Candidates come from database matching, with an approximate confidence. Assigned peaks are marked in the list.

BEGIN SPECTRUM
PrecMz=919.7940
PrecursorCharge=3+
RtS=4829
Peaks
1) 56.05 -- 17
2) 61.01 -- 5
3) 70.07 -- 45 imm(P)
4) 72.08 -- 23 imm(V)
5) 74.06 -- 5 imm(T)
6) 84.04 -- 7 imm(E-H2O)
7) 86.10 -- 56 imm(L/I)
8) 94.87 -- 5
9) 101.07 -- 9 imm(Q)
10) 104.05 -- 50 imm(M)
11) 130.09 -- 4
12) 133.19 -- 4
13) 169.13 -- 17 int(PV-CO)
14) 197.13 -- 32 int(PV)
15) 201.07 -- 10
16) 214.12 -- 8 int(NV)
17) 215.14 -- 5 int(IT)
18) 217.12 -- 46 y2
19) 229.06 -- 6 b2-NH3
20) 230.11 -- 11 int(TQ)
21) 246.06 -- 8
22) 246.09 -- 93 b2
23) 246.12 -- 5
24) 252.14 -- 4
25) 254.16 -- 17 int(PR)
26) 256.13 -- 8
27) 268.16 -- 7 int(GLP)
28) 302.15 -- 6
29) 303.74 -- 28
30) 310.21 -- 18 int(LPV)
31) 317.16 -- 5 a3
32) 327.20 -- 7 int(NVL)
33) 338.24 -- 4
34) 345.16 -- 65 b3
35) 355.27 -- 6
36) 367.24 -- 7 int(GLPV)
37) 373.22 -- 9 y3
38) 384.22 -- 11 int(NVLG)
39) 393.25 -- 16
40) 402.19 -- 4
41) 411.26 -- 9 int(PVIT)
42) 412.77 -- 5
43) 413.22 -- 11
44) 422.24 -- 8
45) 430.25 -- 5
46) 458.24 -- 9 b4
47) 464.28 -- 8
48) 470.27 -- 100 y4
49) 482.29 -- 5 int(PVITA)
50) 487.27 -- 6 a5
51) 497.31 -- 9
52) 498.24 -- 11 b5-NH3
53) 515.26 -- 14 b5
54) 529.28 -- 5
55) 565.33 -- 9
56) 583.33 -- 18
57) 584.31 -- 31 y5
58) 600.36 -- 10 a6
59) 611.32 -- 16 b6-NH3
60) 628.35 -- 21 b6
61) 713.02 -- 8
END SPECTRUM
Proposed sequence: MNVLGLPVITATQMLDSMEENPRPT
Estimated probability: 90%
Close rivals: n/a
Monoisotopic mass: 2756.3547 Da
Precursor mass error: +2.0 ppm
Share of listed intensity explained: 78%
Backbone bonds with an ion: 9 of 24
Protein's organism: Fructobacillus tropaeoli
Precursor neutral mass: 2756.360 Da
Specificity: one end was not made by the enzyme
Order not shown by the fragments: M1-N2, P7-E20, P24-T25

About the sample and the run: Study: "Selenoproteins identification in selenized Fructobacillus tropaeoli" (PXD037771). Species: Fructobacillus tropaeoli. Experimental condition: strain: CRL 2034; material: cell-free extract; medium: MRSf; time: 24 h growth; extract: size-exclusion chromatography selenium peak fraction, trypsin digest. Digestion was done with trypsin. The mass spectrometer used was Q Exactive HF, with HCD as the fragmentation method.